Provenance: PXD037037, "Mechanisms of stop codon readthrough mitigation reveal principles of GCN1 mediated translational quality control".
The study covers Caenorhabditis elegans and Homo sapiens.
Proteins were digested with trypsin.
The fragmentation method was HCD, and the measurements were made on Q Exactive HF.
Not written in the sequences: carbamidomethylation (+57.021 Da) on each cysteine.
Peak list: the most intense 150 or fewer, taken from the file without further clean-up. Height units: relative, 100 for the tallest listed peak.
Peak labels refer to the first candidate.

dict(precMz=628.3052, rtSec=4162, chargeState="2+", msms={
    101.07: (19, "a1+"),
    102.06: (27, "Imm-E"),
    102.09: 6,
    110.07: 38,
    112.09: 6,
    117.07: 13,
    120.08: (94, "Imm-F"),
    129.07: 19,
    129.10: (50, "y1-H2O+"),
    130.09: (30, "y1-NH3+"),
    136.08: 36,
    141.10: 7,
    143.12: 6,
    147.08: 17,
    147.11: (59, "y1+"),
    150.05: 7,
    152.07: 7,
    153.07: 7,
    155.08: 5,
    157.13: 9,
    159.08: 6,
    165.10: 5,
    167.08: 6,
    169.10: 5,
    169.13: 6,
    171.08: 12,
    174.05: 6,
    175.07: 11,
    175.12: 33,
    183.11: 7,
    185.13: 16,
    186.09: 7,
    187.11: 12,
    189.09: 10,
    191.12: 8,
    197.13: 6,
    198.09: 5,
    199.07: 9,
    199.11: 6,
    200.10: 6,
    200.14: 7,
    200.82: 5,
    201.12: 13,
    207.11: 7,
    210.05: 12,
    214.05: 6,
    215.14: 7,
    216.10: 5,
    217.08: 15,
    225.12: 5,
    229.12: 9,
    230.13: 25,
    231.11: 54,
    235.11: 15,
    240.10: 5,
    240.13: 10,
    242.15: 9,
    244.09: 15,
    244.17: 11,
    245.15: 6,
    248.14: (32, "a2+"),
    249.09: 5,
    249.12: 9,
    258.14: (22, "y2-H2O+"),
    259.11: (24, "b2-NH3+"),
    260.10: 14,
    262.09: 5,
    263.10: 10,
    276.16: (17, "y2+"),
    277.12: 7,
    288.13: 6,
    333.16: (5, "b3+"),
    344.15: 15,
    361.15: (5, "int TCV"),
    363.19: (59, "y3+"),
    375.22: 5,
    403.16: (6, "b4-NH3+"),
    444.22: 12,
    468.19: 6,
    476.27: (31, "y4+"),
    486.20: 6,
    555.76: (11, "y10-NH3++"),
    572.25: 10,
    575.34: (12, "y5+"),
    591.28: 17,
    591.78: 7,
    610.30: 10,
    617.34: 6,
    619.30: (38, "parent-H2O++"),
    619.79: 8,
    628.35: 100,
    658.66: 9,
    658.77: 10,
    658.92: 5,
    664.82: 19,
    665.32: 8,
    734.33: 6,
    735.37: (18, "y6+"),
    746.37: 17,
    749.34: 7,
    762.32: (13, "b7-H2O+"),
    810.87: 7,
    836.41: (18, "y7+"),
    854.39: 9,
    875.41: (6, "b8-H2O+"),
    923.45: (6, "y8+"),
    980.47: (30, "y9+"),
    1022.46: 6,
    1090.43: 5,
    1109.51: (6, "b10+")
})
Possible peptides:
1) QFGSTCVLSEK: confident, 99%
Modifications: only the fixed ones | Molecular formula: C53H86N14O19S | Backbone bonds with an ion: 9 of 10 | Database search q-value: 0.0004 | Neutral mass: 1254.596 Da | Order not fixed by the main ion series: Q1-F2